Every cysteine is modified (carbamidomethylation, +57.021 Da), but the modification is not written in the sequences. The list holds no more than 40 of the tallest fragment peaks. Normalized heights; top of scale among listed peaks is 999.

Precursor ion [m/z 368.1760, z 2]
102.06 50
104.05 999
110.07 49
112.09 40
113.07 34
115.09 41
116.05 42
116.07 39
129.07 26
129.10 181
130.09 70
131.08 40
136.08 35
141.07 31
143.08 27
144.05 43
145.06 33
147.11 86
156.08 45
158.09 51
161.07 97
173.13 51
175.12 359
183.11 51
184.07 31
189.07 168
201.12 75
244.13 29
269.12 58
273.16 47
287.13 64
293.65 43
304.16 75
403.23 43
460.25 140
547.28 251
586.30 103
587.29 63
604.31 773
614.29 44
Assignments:
y1 175.12
y2 304.16
y3 403.23
y4 460.25
y5 547.28
y6 604.31
b2 189.07
y1-NH3 158.09
y2-NH3 287.13
y6-H2O 586.30
y6-H2O²⁺ 293.65
a2 161.07
internal GS 145.06
internal SGV 244.13
imm(E) 102.06
imm(M) 104.05
imm(R-NH3) 112.09
Putative peptide: MGSGVER
Match probability: 99%
Mods: none
Elemental formula: C28H50N10O11S
Calculated mass: 734.3381 Da
Explained intensity: 73%
Backbone bonds with an ion: 6 of 6
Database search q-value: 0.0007
Species: Homo sapiens

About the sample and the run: Source species: Homo sapiens. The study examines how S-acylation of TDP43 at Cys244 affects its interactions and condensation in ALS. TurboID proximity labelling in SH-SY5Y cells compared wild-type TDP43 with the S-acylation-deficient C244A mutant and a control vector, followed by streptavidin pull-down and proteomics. The sample: strain: SH-SY5Y; material: cells; genotype: TurboID-TDP43 wild type; extract: streptavidin pull-down. Enzyme used for proteolysis: trypsin. Fragmentation: HCD; instrument: Q Exactive.